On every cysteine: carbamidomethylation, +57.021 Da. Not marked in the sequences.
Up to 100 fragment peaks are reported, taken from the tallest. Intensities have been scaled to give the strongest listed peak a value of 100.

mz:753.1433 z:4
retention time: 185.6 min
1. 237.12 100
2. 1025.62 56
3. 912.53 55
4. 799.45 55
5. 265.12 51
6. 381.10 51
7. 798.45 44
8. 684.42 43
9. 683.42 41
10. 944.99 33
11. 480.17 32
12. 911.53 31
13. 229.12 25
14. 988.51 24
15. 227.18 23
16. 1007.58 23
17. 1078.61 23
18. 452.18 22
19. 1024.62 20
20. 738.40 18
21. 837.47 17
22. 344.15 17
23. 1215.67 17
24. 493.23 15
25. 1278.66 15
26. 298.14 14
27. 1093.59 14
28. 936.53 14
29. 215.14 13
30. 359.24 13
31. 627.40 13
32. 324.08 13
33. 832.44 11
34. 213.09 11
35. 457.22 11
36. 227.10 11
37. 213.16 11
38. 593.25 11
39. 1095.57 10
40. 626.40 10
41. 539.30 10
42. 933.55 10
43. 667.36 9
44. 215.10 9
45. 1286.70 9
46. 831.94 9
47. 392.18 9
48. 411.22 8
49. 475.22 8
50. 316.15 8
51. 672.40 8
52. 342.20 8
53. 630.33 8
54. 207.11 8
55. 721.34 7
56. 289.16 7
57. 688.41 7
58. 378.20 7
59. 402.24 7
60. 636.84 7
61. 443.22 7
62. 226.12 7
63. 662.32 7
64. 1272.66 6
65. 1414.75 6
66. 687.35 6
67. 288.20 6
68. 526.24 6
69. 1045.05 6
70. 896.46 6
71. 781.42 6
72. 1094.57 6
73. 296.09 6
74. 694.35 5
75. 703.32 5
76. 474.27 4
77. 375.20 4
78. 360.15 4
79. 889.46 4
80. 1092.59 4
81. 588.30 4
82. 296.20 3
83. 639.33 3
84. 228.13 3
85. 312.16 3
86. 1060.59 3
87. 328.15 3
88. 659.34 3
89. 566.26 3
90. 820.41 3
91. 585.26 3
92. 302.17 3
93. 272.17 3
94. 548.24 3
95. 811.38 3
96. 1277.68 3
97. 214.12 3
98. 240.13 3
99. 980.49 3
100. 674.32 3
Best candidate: TYLDLDVTLSPETFQAHAAVVAQHLNR (99%)
PTMs: none; Chemical formula: C134H209N37O42; Calculated monoisotopic mass: 3008.5356 Da; Mass error: +2.8 ppm; Bonds covered: 23 of 26; Observed mass: 3008.544 Da
Peaks accounted for:
237.12 → a2
265.12 → b2
944.99 → y17^2
988.51 → y18^2
1007.58 → y9
1078.61 → y10
738.40 → y6
837.47 → y7
344.15 → int. DLD
1215.67 → y11
493.23 → b4
298.14 → int. DVT-H2O
936.53 → y8
832.44 → y15^2 13C
1095.57 → y20^2
539.30 → y4
667.36 → y5
1286.70 → y12
831.94 → y15^2
392.18 → int. YLD
475.22 → b4-H2O
316.15 → int. DVT
342.20 → int. LDL
630.33 → y17^3
721.34 → b6
289.16 → y2
378.20 → b3
402.24 → y3
443.22 → int. DLDV
1414.75 → y13
1045.05 → y19^2
896.46 → y16^2
781.42 → y14^2
703.32 → b6-H2O
588.30 → b5-H2O
328.15 → int. PET
659.34 → y18^3
820.41 → b7
302.17 → int. TLS
674.32 → int. PETFQA

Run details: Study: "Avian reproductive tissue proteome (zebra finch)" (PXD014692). The specimen is from Taeniopygia guttata. Experimental condition: run type: fraction series; extract: RIPA buffer protein extract, SDS-PAGE in-gel tryptic digest. The enzyme used for digestion was trypsin. Peptides were fragmented with HCD and the spectra were recorded on Q Exactive.